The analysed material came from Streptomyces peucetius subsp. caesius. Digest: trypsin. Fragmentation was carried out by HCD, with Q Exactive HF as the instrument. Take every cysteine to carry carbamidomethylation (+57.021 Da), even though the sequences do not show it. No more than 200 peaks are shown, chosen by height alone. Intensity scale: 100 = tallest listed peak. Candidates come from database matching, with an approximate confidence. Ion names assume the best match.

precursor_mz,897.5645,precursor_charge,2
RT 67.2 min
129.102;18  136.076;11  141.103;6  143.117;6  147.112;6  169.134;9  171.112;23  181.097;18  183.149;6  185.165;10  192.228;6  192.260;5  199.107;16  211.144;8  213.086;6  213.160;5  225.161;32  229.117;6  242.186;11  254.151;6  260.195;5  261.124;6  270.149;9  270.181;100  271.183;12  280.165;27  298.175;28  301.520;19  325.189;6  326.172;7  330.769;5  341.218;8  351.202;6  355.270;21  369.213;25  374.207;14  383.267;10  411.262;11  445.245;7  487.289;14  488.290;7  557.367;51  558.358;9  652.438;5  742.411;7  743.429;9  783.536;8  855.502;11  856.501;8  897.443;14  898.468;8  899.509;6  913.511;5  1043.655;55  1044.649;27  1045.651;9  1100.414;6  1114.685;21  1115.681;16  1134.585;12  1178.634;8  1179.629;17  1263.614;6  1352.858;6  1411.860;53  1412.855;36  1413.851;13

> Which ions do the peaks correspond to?
147.112	y1 +K
260.195	y2 +L
557.367	y5 +PTV
783.536	y7 +LL
1043.655	y9 +PY
1114.685	y10 +A
1411.860	y13 +PTV
171.112	b2 +LG
270.181	b3 +V
383.267	b4 +I
129.102	y1-H2O
652.438	y6-H2O
143.117	a2
242.186	a3
355.270	a4
181.097	int PT-H2O
183.149	int IP-CO
185.165	int VI-CO
199.107	int PT
211.144	int IP
213.160	int VI
261.124	int PY
280.165	int PTV-H2O
298.175	int PTV
369.213	int PTVA
374.207	int PYL
411.262	int VIPT
445.245	int APYL
487.289	int PYLL
136.076	immonium Y
271.183	b3 M+1
488.290	int PYLL M+1
1044.649	y9 M+1
1045.651	y9 M+2
1115.681	y10 M+1
1412.855	y13 M+1
1413.851	y13 M+2

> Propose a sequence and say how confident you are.
LGVIPTVAPYLLPTVLK [secure, 99%]

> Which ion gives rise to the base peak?
m/z 270.181 is assigned as b3, that is, the first 3 residues (LGV), charge 1+.